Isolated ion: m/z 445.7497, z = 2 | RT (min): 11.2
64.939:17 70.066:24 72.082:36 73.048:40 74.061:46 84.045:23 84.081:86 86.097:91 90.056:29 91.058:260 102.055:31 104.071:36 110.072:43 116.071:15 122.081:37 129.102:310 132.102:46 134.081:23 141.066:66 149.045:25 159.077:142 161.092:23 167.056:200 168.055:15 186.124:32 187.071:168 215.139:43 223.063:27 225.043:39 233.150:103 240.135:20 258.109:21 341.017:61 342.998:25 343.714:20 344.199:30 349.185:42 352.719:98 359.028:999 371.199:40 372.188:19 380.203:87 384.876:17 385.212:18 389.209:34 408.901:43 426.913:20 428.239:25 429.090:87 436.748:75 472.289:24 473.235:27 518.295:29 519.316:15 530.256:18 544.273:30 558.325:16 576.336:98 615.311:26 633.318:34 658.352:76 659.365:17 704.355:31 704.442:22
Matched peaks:
y1 +L 132.10
y2 +T 233.15
y5 +TGK 519.32
y6 +G 576.34
y7^2+ +K 352.72
b2 +GE 187.07
b4 +KG 372.19
b5 +T 473.24
b6 +G 530.26
b7 +K 658.35
b8^2+ +T 380.20
y2-H2O 215.14
y6-H2O 558.33
y7-H2O^2+ 343.71
b8-H2O^2+ 371.20
a2 159.08
prec-H2O^2+ 436.75
imm. T 74.06
imm. E-H2O 84.05
imm. K-NH3 84.08
imm. L/I 86.10
imm. E 102.06
Leading candidate: GEKGTGKTL
Probability: 99%
Modifications: none; Monoisotopic mass: 889.4869 Da; Share of listed intensity explained: 32%; Bond coverage: 7 of 8; Protein match: Small ribosomal subunit protein mS29 (DAP3, P51398); Organism: Homo sapiens; Order not fixed by the main ion series: G1-E2

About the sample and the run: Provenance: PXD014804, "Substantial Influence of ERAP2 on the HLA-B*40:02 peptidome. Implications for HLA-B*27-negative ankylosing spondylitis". Sample organism: Homo sapiens. Conditions of this sample: strain: HMy2.C1R transfected with HLA-B*40:02; material: B lymphoblastoid cells; extract: HLA class I-bound peptides (W6/32 immunoaffinity, acid elution). No digest: the peptides were measured without adding a protease. Run on Q Exactive, fragmented with HCD.